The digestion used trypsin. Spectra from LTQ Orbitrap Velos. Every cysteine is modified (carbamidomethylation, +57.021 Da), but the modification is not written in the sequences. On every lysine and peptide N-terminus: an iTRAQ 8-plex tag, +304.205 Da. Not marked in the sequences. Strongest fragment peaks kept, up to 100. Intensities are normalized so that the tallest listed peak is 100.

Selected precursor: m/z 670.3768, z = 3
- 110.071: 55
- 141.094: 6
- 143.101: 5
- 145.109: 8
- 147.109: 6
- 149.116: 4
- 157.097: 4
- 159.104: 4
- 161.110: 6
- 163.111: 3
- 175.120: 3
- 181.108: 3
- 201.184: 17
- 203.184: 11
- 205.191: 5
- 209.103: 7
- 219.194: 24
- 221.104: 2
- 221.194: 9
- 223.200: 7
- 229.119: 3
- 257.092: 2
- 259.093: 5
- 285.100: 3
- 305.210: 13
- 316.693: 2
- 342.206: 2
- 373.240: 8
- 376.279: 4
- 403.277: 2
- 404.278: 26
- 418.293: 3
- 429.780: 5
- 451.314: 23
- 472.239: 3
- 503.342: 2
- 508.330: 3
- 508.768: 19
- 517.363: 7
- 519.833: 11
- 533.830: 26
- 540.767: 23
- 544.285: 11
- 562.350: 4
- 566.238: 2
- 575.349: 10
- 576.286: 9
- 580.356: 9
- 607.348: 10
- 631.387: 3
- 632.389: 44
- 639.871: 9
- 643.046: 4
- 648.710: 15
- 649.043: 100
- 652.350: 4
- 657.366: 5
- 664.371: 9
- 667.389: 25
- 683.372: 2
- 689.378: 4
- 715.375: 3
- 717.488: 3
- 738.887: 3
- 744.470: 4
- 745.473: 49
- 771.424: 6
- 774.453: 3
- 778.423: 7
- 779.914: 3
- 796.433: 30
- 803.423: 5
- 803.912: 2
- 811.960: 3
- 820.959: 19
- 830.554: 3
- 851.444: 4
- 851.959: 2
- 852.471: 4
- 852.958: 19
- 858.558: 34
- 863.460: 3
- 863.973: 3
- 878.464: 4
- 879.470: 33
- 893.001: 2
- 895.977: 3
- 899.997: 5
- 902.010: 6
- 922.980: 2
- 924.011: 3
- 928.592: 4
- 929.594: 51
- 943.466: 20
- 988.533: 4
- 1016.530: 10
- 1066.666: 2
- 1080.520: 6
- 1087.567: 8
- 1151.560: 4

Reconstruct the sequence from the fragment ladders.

The neutral mass is 2008.109 Da for the 3+ precursor at m/z 670.3768.

y-ion ladder, read starting at the C-terminus, from H2O plus a proton (19.018):
y1 451.314: +432.296 = K(+304.21)
y2 580.356: +129.042 = a mass that would fit E
y3 667.389: +87.033 = S
y4 796.433: +129.044 = E
y5 943.466: +147.033 = M(+15.99)
y6 1080.520: +137.054 = H
y7 1151.560: +71.040 = A
Delta mass, final y ion to intact peptide (MH+): 857.56 = a gap that this step does not resolve

b ions, from the N-terminus, starting at a proton (1.007):
b1 404.278: +403.271 = V with the terminal +304.21
b2 517.363: +113.085 = L/I
b3 632.389: +115.026 = D
b4 745.473: +113.084 = L/I
b5 858.558: +113.085 = L/I
b6 929.594: +71.036 = A

These singly charged ions give only part of the sequence: VLDLLAHM[+15.9949]ES(129.042 Da)K. L is written for L/I.

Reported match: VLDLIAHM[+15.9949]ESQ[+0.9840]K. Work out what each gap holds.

129.042 Da is Q[+0.9840], whose residues add up to 129.043.
Peptide mass: 2008.112 Da (calculated).

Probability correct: 0.99
Matched peaks: 451.314 y1 +K, 580.356 y2 +Q[+0.9840], 667.389 y3 +S, 796.433 y4 +E, 943.466 y5 +M[+15.9949], 472.239 y5²⁺, 1080.520 y6 +H, 540.767 y6²⁺, 1151.560 y7 +A, 576.286 y7²⁺, 803.423 y11²⁺, 404.278 b1 +V, 517.363 b2 +L, 632.389 b3 +D, 745.473 b4 +L, 858.558 b5 +I, 929.594 b6 +A, 533.830 b7²⁺ +H, 607.348 b8²⁺ +M[+15.9949], 715.375 b10²⁺ +ES, 779.914 b11²⁺ +Q[+0.9840], 562.350 y2-H2O, 778.423 y4-H2O, 879.470 y5-CH4SO, 1016.530 y6-CH4SO, 508.768 y6-CH4SO²⁺, 1087.567 y7-CH4SO, 544.285 y7-CH4SO²⁺, 771.424 y11-CH4SO²⁺, 649.043 p-CH4SO³⁺, 664.371 p-H2O³⁺, 181.108 internal AH-CO, 209.103 internal AH, 229.119 internal LD, 285.100 internal HM[+15.9949], 110.071 Imm-H, 305.210 tag ion